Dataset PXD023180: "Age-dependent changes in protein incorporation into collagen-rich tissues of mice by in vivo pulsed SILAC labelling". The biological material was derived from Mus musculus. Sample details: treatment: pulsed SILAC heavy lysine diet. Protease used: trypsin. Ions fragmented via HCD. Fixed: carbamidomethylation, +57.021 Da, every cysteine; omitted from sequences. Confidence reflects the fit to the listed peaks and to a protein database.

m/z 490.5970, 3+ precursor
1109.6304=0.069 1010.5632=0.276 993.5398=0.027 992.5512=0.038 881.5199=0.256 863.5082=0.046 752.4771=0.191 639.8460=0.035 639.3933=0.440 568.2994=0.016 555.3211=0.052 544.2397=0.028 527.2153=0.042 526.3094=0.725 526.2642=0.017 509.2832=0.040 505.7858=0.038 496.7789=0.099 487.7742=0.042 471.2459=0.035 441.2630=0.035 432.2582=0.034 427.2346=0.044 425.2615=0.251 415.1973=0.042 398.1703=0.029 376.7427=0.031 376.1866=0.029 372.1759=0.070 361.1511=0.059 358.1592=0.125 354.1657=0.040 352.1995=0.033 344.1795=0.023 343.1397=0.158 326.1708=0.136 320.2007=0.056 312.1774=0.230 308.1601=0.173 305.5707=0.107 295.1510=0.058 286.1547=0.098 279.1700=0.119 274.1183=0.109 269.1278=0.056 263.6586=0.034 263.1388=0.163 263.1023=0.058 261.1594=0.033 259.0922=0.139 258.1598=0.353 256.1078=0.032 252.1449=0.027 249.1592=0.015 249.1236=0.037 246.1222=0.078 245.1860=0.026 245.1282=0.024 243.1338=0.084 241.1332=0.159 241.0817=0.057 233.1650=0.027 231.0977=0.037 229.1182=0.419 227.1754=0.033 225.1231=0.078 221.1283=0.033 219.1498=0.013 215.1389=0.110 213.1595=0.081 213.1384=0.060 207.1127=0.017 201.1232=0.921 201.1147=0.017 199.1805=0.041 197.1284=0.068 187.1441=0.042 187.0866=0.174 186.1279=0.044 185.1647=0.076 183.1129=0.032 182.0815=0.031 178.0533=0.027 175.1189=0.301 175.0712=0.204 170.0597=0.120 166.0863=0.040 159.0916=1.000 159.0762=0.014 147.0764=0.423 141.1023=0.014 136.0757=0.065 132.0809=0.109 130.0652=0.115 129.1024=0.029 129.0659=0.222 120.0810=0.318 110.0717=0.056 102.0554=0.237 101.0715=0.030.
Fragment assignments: [(175.1189, "y_1 +R"), (312.1774, "y_2 +H"), (425.2615, "y_3 +L"), (526.3094, "y_4 +T"), (263.6586, "y_4²⁺"), (639.3933, "y_5 +L"), (320.2007, "y_5²⁺"), (752.4771, "y_6 +L"), (376.7427, "y_6²⁺"), (881.5199, "y_7 +E"), (441.2630, "y_7²⁺"), (1010.5632, "y_8 +E"), (505.7858, "y_8²⁺"), (1109.6304, "y_9 +V"), (555.3211, "y_9²⁺"), (175.0712, "b_2 +SS"), (361.1511, "b_3 +W"), (295.1510, "y_2-NH3"), (509.2832, "y_4-NH3"), (863.5082, "y_7-H2O"), (432.2582, "y_7-H2O²⁺"), (992.5512, "y_8-H2O"), (993.5398, "y_8-NH3"), (496.7789, "y_8-H2O²⁺"), (639.8460, "y_10-NH3²⁺"), (343.1397, "b_3-H2O"), (147.0764, "a_2"), (187.1441, "int(LT-CO)"), (197.1284, "int(LT-H2O)"), (199.1805, "int(LL-CO)"), (201.1232, "int(VE-CO)"), (215.1389, "int(LT)"), (225.1231, "int(EL-H2O)"), (227.1754, "int(LL)"), (229.1182, "int(VE)"), (231.0977, "int(EE-CO)"), (241.0817, "int(EE-H2O)"), (243.1338, "int(EL)"), (246.1222, "int(SW-CO)"), (256.1078, "int(SW-H2O)"), (258.1598, "int(WV-CO)"), (259.0922, "int(EE)"), (274.1183, "int(SW)"), (286.1547, "int(WV)"), (352.1995, "int(TLH)"), (354.1657, "int(EEL-H2O)"), (358.1592, "int(VEE)"), (372.1759, "int(EEL)"), (415.1973, "int(WVE)"), (471.2459, "int(VEEL)"), (544.2397, "int(WVEE)"), (102.0554, "E immonium"), (110.0717, "H immonium"), (159.0916, "W immonium")]
First choice: SSWVEELLTLHR
ID confidence: 99%
PTMs: none; Calculated monoisotopic mass: 1468.7674 Da; Precursor error: +1.2 ppm; Intensity explained: 74%; Bond coverage: 10 of 11; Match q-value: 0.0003; From protein: Ectonucleotide pyrophosphatase/phosphodiesterase family member 1 (Enpp1, P06802); Protein positions: 856-867; Taxon: Mus musculus; Neutral mass: 1468.769 Da; Order taken from the database: none